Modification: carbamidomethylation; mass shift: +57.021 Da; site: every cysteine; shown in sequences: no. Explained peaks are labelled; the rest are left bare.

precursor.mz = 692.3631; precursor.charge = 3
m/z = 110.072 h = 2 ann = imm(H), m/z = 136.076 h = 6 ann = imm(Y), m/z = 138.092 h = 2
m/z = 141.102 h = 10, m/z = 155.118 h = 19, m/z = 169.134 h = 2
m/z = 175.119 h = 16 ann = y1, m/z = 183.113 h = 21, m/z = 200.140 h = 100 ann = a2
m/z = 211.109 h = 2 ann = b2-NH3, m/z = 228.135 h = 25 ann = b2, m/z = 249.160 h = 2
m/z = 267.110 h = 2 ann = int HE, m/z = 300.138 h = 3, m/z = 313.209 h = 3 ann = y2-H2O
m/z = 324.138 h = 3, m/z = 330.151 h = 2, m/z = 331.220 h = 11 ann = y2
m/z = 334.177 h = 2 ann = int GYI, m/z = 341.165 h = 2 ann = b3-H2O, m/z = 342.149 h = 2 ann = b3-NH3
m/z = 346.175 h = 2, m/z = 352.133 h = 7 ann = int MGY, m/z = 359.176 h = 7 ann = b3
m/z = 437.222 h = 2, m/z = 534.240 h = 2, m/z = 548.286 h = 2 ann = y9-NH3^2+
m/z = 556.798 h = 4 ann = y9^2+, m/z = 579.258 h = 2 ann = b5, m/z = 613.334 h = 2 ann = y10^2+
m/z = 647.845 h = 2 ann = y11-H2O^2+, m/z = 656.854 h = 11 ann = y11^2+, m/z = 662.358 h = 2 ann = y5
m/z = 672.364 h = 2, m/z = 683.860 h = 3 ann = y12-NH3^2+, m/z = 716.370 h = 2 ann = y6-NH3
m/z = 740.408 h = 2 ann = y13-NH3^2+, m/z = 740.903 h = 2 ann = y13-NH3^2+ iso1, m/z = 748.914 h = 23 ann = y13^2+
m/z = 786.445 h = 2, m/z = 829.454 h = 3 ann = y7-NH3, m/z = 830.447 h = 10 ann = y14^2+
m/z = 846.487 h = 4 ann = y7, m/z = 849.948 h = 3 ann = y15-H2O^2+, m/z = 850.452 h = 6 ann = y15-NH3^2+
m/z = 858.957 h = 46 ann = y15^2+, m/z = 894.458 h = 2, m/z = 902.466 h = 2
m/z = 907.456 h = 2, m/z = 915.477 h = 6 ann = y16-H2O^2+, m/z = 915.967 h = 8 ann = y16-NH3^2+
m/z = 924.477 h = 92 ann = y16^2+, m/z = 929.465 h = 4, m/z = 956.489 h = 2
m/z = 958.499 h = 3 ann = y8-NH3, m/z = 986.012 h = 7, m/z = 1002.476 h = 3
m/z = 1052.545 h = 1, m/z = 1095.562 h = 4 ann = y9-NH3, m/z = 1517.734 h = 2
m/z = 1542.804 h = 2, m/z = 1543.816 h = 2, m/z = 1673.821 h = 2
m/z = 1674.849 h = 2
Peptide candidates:
  NIMGYIASLHELATTERR, probability 99%
Mods: none
Elemental formula: C89H147N27O28S
Matched intensity: 80%
Protein: Alsin (ALS2, Q96Q42)
Protein's organism: Homo sapiens
Measured neutral mass: 2074.067 Da
Residues the ladder does not order: N1-I2, I6-A7, H10-E11, L12-A13, T14-E16

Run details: Material from Homo sapiens was analysed. Digestion of the proteins employed trypsin. Peptide fragmentation: HCD.